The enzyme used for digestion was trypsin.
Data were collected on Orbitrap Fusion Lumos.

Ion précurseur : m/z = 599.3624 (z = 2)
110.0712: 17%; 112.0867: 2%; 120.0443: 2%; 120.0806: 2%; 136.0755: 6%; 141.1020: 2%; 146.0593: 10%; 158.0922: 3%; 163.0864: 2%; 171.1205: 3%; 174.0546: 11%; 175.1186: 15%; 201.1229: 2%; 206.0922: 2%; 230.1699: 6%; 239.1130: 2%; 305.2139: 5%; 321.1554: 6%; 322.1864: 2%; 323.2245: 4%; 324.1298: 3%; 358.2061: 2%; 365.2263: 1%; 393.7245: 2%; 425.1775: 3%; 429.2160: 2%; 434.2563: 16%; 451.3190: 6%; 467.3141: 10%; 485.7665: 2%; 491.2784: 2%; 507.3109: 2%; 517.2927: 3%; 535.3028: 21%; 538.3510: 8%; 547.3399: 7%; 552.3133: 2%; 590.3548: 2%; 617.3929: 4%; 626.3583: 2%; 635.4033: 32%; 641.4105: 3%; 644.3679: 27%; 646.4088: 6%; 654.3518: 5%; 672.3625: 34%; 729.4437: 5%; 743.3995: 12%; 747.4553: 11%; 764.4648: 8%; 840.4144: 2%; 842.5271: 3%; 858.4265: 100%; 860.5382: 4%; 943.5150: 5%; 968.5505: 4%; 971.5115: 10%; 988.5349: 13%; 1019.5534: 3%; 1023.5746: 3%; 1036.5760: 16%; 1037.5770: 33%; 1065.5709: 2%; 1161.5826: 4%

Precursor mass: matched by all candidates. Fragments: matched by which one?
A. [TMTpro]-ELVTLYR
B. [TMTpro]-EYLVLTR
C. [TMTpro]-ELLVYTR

A.

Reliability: 99%
Assignments:
imm(R-NH3): 112.0867
imm(Y): 136.0755
y1-NH3: 158.0922
y1: 175.1186
cleaved tag: 305.2139
y2-NH3: 321.1554
b1: 434.2563
b2: 547.3399
y4: 552.3133
prec-H2O++: 590.3548
b3: 646.4088
b4-H2O: 729.4437
b4: 747.4553
y6: 764.4648
b5-H2O: 842.5271
b5: 860.5382